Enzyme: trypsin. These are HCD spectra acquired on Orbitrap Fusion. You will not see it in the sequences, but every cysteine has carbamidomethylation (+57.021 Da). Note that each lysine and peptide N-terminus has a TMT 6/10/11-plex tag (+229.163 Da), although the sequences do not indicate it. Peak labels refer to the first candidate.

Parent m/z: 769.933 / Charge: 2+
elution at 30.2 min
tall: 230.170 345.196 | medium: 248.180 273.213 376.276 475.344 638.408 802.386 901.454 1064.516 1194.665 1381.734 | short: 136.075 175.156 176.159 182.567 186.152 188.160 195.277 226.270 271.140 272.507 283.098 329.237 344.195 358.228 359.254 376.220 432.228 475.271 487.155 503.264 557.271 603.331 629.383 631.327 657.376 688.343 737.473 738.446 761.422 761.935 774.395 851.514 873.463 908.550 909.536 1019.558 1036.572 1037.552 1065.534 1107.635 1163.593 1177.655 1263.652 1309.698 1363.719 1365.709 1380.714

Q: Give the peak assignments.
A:
| m/z | ion |
|---|---|
| 136.075 | Imm-Y |
| 230.170 | whole tag |
| 271.140 | internal GNV |
| 345.196 | b1 |
| 376.276 | y1 |
| 432.228 | b2 |
| 475.271 | a3 |
| 475.344 | y2 |
| 503.264 | b3 |
| 603.331 | a4 |
| 631.327 | b4 |
| 638.408 | y3 |
| 688.343 | b5 |
| 737.473 | y4 |
| 761.422 | p-NH3^2+ |
| 774.395 | a6 |
| 802.386 | b6 |
| 851.514 | y5 |
| 873.463 | a7 |
| 901.454 | b7 |
| 908.550 | y6 |
| 1019.558 | y7-NH3 |
| 1064.516 | b8 |
| 1107.635 | y8 |
| 1163.593 | b9 |
| 1194.665 | y9 |

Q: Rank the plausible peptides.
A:
#1 N[Deamidated]SAQGNVYVK [99%]

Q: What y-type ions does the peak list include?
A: y1, y2, y3, y4, y5, y6, y8 and y9.